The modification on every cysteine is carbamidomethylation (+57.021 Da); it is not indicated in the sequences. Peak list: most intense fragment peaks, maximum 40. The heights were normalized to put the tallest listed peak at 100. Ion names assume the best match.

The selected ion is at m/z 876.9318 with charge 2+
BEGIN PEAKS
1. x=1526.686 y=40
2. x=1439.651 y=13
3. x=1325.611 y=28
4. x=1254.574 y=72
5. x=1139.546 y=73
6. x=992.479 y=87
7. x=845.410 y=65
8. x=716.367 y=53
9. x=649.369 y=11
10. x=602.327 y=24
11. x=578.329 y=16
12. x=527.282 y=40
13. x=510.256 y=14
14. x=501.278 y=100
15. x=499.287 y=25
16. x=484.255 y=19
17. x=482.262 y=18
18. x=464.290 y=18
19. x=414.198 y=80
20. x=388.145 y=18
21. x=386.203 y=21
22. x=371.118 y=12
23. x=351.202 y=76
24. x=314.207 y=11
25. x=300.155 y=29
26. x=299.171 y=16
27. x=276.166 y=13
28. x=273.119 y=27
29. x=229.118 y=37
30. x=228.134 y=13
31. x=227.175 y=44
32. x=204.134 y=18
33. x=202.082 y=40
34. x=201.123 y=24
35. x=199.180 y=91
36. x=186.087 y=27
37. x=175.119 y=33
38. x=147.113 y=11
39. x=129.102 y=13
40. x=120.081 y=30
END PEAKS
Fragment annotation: y1 = 175.119 | y2 = 276.166 | y5 = 501.278 | y6 = 602.327 | y7 = 716.367 | y8 = 845.410 | y9 = 992.479 | y10 = 1139.546 | y11 = 1254.574 | y12 = 1325.611 | y13 = 1439.651 | y14 = 1526.686 | b2 = 227.175 | b3 = 314.207 | b5 = 499.287 | y5-NH3 = 484.255 | b5-NH3 = 482.262 | a2 = 199.180 | internal-NA = 186.087 | internal-LS = 201.123 | internal-SN = 202.082 | internal-SNA = 273.119 | internal-LSNA = 386.203 | internal-SNAD = 388.145 | immonium F = 120.081
Proposed peptide: LLSNADFFENTPGATR [almost certain, 99%]
PTMs: none; Elemental formula: C77H117N21O26; Calculated monoisotopic mass: 1751.8479 Da; Precursor error: +0.7 ppm; Share of listed intensity explained: 71%; Bond coverage: 12 of 15; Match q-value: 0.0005; Precursor neutral mass: 1751.849 Da; Stretches of unproven order: P12-A14

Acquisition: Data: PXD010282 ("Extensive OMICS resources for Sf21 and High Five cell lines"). Species in the dataset: Spodoptera frugiperda and Trichoplusia ni. Conditions of this sample: strain: Sf21; material: cells; extract: tryptic peptides, high pH reversed-phase prefractionated; method: MaxQuant Andromeda peak list, HCD FTMS. The digestion used trypsin. Fragments with a clear isotope pattern were recalculated as singly charged ions.